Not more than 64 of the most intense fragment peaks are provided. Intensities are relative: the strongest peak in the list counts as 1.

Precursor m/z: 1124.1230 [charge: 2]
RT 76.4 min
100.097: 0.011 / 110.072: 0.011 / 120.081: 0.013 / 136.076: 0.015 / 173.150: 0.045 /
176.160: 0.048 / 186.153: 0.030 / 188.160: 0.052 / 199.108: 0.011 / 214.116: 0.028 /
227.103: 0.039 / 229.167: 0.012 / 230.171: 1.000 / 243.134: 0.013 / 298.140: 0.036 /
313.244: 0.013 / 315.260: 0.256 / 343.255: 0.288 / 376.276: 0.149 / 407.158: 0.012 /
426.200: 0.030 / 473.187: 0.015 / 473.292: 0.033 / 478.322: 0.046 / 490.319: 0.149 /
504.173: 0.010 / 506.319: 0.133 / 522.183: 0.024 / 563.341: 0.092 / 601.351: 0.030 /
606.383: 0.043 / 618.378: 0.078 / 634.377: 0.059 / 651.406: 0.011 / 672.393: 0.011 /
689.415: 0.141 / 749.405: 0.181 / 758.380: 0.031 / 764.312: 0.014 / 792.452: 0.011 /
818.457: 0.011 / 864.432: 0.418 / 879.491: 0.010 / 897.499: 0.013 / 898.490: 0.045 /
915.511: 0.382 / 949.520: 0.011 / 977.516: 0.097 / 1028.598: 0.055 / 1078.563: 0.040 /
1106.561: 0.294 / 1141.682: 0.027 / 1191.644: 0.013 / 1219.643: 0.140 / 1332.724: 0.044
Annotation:
230.171 → tag ion
864.432 → b(6)
915.511 → y(6)
1106.561 → b(8)
343.255 → b(1)
315.260 → a(1)
749.405 → b(5)
376.276 → y(1)
490.319 → y(2)
689.415 → y(4)
1219.643 → b(9)
506.319 → b(2)
977.516 → b(7)
563.341 → b(3)
618.378 → y(3)
634.377 → b(4)
1028.598 → y(7)
478.322 → a(2)
898.490 → y(6)-NH3
1332.724 → b(10)
606.383 → a(4)
1078.563 → a(8)
227.103 → int. PE
298.140 → int. PEA
473.292 → y(2)-NH3
601.351 → y(3)-NH3
426.200 → int. PEAQ
1141.682 → y(8)
136.076 → imm(Y)
473.187 → int. DDIE
243.134 → int. IE
1191.644 → a(9)
897.499 → y(6)-H2O
407.158 → int. YGAD
818.457 → y(5)
672.393 → y(4)-NH3
199.108 → int. PE-CO
949.520 → a(7)
Possible peptides:
* [TMT6plex]-IYGADDIELLPEAQNK[TMT6plex]: firm
Monoisotopic mass: 2246.2200 Da; Share of listed intensity explained: 92%; Bond coverage: 15 of 15; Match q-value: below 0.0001; Taxon: Mus musculus; Order not shown by the fragments: none

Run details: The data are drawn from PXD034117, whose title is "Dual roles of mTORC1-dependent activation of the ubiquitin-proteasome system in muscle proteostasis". The sample material stems from Mus musculus. Gastrocnemius or tibialis anterior lysed in SDC, trypsin digested, TMT 10-plex labeled, high-pH fractionated into 12 fractions; nanoLC (EASY-nLC 1000, C18, 90 min gradient) on Q Exactive HF, HCD. Recorded for this sample: material: skeletal muscle. Digestion: trypsin. Measured on Q Exactive HF.